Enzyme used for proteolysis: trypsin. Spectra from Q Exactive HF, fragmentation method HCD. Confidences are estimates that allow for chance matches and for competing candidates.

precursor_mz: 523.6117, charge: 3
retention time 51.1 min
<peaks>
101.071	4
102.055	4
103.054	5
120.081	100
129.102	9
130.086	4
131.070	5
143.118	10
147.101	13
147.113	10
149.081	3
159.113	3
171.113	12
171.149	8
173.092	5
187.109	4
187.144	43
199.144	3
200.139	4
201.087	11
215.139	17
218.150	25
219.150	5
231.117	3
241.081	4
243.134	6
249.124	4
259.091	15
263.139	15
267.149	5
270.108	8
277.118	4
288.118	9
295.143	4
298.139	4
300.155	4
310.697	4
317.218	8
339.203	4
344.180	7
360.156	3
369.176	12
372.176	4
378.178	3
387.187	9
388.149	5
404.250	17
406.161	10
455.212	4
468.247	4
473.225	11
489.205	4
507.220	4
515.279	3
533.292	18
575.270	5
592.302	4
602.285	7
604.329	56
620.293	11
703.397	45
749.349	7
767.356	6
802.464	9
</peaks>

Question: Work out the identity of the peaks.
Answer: imm E = 102.055, imm F = 120.081, y1-H2O = 129.102, y1-NH3 = 130.086, int. VA-CO = 143.118, y1 = 147.113, y3²⁺ = 159.113, int. VA = 171.113, int. VV-CO = 171.149, int. AE-CO = 173.092, int. SV = 187.109, a2 = 187.144, int. VV = 199.144, y2-H2O = 200.139, int. AE = 201.087, b2 = 215.139, y2 = 218.150, int. EE-H2O = 241.081, int. LE = 243.134, int. EF-CO = 249.124, int. EE = 259.091, y5²⁺ = 267.149, int. AES-H2O = 270.108, int. EF = 277.118, int. AES = 288.118, int. FF = 295.143, int. VAE = 300.155, y3 = 317.218, b3 = 344.180, int. LEE = 372.176, int. VAES = 387.187, int. EEF-H2O = 388.149, y4 = 404.250, int. EEF = 406.161, b4-H2O = 455.212, b4 = 473.225, y5-H2O = 515.279, y5 = 533.292, b5-H2O = 602.285, y6 = 604.329, b5 = 620.293, y7 = 703.397, b6-H2O = 749.349, b6 = 767.356, y8 = 802.464

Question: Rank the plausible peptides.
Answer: TLEEFFVVAESVAK (prob. 99%)

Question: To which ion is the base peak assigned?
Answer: The signal at m/z 120.081 corresponds to imm F, namely the immonium ion of phenylalanine.

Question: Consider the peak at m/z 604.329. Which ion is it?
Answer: For m/z 604.329, the assignment is y6: the last 6 residues (AESVAK), charge 1+.

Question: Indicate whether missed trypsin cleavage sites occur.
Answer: Missed sites: 0.

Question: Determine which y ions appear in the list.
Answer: y1, y2, y3, y4, y5, y6, y7 and y8.